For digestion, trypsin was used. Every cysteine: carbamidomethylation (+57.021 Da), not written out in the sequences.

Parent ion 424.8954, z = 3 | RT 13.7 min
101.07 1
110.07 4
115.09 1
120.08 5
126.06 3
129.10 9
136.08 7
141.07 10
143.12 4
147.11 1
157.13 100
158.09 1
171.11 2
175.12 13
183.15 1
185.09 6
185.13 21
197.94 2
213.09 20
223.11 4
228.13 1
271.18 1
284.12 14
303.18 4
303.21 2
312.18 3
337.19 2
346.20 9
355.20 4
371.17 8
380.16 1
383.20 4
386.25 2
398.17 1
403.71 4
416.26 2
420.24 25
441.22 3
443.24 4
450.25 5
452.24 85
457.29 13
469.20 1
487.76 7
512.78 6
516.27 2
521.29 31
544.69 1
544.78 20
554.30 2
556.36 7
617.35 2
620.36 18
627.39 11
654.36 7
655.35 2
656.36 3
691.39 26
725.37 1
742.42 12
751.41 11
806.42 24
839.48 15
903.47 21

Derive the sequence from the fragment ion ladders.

The precursor m/z of 424.8954 at charge 3+ translates to a neutral mass of 1271.664 Da.

The y series is read from the C-terminus and starts from water plus a proton (19.018):
y1 175.12: +156.10 = R
y2 303.21: +128.09 = K
y3 450.25: +147.04 = M(+15.99)
y4 521.29: +71.04 = A
y5 620.36: +99.07 = V
y6 691.39: +71.03 = A
y7 806.42: +115.03 = D
y8 903.47: +97.05 = P
The gap from the last y ion to the whole peptide (MH+) is 369.20, which corresponds to unidentified residues

Reading, N- to C-terminus: <gap 369.20>PDAVAM(ox)KR (unresolved stretches are given as masses).

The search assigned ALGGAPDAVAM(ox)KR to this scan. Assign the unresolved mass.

369.20 Da is ALGGA, whose residues add up to 369.201.
The whole peptide comes to 1271.666 Da, against 1271.664 measured.

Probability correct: 99%
Ion assignments: 157.13 a2, 452.24 y8^2, 521.29 y4, 691.39 y6, 420.24 y8-64^2, 806.42 y7, 903.47 y8, 185.13 b2, 213.09 int(PD), 544.78 y11^2, 620.36 y5, 839.48 y8-64, 284.12 int(APD), 175.12 y1, 457.29 y4-64, 742.42 y7-64, 627.39 y6-64, 346.20 y6^2, 487.76 y9^2, 512.78 y11-64^2, 185.09 int(PD-28), 450.25 y3, 443.24 y8-18^2, 383.20 int(PDAV), 403.71 y7^2, 143.12 int(LG-28), 516.27 y10^2, 303.21 y2, 171.11 int(LG), 386.25 y3-64, 228.13 int(LGG), 158.09 y1-17